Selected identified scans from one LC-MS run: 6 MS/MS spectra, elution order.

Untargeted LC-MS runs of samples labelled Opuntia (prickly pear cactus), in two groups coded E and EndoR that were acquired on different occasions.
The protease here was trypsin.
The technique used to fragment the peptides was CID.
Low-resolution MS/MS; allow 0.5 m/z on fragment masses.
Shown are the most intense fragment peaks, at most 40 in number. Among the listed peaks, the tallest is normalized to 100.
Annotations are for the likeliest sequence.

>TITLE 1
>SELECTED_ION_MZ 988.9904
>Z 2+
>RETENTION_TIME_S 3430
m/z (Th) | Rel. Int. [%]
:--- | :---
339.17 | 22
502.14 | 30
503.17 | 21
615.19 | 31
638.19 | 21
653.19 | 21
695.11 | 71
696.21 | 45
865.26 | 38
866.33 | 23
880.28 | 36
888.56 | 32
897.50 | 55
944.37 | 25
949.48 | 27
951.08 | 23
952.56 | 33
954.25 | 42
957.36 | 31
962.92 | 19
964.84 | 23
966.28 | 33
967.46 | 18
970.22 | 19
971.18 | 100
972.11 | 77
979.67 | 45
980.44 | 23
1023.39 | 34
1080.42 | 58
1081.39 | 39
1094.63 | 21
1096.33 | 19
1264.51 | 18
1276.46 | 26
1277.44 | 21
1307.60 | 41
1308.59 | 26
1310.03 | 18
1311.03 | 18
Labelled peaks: 638.19 = y5 | 695.11 = y6 +G | 865.26 = y8 +GI | 966.28 = y9 +T | 1023.39 = y10 +G | 1080.42 = y11 +G | 1307.60 = y13 +NL | 897.50 = b9 | 954.25 = b10 +G | 653.19 = b7-NH3 | 880.28 = b9-NH3 | 1094.63 = b12-H2O | 1264.51 = b14-H2O | 979.67 = precursor-H2O(2+) | 866.33 = y8 iso1 | 967.46 = y9 iso1 | 1081.39 = y11 iso1 | 1308.59 = y13 iso1
Likeliest peptide: GVNASQLNLGGTGIGSFNDR
Confidence in the match: 0.90
Not ruled out: nothing close

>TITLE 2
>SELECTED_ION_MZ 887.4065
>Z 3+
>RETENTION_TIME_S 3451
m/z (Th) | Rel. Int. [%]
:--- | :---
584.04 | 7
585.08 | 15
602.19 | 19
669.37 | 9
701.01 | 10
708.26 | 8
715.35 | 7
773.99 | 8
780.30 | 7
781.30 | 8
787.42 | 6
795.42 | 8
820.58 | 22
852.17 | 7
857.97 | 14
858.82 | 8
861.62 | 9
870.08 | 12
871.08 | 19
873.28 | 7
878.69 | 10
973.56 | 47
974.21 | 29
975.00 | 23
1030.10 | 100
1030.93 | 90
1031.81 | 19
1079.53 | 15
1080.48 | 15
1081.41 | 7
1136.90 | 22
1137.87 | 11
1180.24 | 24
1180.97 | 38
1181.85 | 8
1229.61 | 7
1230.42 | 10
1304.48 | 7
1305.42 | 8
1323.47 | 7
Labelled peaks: 1323.47 = y12 | 857.97 = y15(2+) +DEF | 973.56 = y17(2+) +C(+57.02)A | 1030.10 = y18(2+) +I | 1079.53 = y19(2+) +V | 1136.90 = y20(2+) +N | 1180.24 = y21(2+) +S | 1229.61 = y22(2+) +V | 602.19 = b6 | 715.35 = b7 +I | 669.37 = b12(2+)
Likeliest peptide: SDVSNVIC(+57.02)ADEFEYKDPVDGSVSK
Confidence in the match: 0.90
Not ruled out: nothing close

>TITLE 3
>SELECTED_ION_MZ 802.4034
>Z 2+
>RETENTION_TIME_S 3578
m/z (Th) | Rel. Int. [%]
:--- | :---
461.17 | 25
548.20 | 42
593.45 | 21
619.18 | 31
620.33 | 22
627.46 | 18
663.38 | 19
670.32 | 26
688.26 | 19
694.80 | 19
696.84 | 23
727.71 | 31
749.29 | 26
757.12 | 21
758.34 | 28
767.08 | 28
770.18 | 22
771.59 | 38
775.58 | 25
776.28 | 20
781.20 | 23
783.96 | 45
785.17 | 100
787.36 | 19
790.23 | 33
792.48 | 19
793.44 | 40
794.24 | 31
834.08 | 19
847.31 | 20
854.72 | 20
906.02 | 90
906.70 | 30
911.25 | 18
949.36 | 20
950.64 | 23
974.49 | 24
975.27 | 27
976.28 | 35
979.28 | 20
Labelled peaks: 461.17 = y4 | 548.20 = y5 +S | 619.18 = y6 +A | 975.27 = y9 +ENL | 758.34 = b7 | 793.44 = precursor-H2O(2+)
Likeliest peptide: VIDDSVENLASGAWK
Confidence in the match: 0.90
Not ruled out: nothing close

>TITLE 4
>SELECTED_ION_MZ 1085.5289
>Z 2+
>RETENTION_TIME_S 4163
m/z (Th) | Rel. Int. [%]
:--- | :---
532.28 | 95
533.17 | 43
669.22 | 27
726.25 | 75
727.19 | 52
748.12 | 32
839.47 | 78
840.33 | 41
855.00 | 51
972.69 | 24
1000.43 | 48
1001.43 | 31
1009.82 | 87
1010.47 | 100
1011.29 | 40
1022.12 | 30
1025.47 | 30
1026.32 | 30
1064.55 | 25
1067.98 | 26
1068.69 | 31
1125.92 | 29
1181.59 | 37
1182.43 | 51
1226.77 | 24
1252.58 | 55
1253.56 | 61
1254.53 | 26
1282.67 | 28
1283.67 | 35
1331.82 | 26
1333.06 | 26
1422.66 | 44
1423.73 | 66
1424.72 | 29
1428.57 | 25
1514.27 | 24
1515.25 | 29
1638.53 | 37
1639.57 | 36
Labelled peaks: 532.28 = y4 | 669.22 = y5 +H | 726.25 = y6 +G | 839.47 = y7 +L | 1025.47 = y8 +W | 1181.59 = y10 +VG | 1252.58 = y11 +A | 1422.66 = y13 +GI | 855.00 = y16(2+) +NGD | 748.12 = b8 | 1638.53 = b17 | 1064.55 = y9-H2O | 533.17 = y4 iso1 | 840.33 = y7 iso1 | 1639.57 = b17 iso1
Likeliest peptide: AGSMDNGDGIAVGWLGHPIFR
Confidence in the match: 0.90
Not ruled out: nothing close

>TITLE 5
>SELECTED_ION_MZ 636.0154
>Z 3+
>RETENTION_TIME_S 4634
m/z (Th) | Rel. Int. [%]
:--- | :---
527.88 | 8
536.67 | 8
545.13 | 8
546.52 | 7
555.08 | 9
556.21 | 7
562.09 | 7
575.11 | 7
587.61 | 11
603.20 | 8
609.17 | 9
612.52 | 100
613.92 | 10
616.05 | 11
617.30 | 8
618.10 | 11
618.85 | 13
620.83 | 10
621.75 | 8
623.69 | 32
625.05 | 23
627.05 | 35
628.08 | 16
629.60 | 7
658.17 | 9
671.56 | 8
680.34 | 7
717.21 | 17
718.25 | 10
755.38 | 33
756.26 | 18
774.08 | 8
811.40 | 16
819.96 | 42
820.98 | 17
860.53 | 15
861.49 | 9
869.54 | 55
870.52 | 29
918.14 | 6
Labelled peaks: 717.21 = y6 | 625.05 = y11(2+) | 819.96 = y14(2+) +EFN | 869.54 = y15(2+) +V | 918.14 = y16(2+) +P | 612.52 = y16(3+) | 658.17 = b6 | 536.67 = b10-H2O(2+) | 755.38 = y13(2+) or b7 | 718.25 = y6 iso1
Likeliest peptide: APVEFNPFTSVLDTLKK
Confidence in the match: 0.90
Not ruled out: nothing close

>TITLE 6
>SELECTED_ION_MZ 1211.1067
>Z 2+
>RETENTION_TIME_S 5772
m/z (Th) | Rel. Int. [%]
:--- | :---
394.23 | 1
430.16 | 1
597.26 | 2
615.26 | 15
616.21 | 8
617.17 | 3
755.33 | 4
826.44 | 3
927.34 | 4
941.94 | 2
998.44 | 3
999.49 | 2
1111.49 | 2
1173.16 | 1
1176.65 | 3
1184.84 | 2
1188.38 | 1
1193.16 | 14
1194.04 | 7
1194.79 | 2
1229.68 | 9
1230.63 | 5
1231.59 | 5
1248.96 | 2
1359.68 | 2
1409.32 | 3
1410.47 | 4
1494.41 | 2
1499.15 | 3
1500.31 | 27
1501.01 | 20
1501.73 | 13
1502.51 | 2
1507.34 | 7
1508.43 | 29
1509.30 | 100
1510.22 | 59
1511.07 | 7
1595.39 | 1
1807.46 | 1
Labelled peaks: 430.16 = y4 | 755.33 = y7 +PVE | 826.44 = y8 +A | 927.34 = y9 +T | 998.44 = y10 +A | 1494.41 = b13 | 999.49 = y10 iso1
Likeliest peptide: ELVDDDEFFEALATAPVEAVIK
Confidence in the match: 0.90
Not ruled out: nothing close